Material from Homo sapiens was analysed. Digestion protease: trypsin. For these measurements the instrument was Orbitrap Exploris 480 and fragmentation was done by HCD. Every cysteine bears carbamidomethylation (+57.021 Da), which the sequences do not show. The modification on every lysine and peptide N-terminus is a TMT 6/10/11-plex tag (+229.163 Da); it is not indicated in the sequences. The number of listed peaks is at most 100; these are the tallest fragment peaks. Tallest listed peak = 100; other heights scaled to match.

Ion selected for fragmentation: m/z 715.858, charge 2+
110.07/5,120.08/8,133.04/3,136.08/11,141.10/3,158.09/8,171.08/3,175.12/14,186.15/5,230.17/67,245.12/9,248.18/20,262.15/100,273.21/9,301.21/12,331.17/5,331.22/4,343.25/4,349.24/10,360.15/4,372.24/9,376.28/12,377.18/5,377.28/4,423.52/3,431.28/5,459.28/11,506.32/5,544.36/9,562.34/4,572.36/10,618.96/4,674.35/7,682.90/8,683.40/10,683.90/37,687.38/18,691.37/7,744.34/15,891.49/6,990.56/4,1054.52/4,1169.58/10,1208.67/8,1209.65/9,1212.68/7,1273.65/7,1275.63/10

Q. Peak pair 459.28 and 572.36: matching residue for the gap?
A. The gap comes to 113.08. The residue that fits is leucine or isoleucine (L/I), residue mass 113.08.

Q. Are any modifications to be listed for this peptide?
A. Yes, it has deamidation on N9.

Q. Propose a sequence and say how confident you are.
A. AASLDGFYN(+0.98)SR, 0.99

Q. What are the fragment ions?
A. y1 175.12, y2 262.15, y3 377.18, y6 744.34, b1 301.21, b2 372.24, b3 459.28, b4 572.36, b5 687.38, b7 891.49, b9 1169.58, y1-NH3 158.09, y2-NH3 245.12, y3-NH3 360.15, a1 273.21, a3 431.28, a4 544.36, imm(F) 120.08, imm(Y) 136.08, cleaved tag 230.17

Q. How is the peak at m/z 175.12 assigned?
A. You are looking at y1 at m/z 175.12, which corresponds to the last residue (R), charge 1+.

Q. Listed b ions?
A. b1, b2, b3, b4, b5, b7 and b9.

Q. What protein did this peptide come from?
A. Seizure protein 6 homolog (SEZ6, Q53EL9), residues 897 to 907.

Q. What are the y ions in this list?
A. y1, y2, y3 and y6.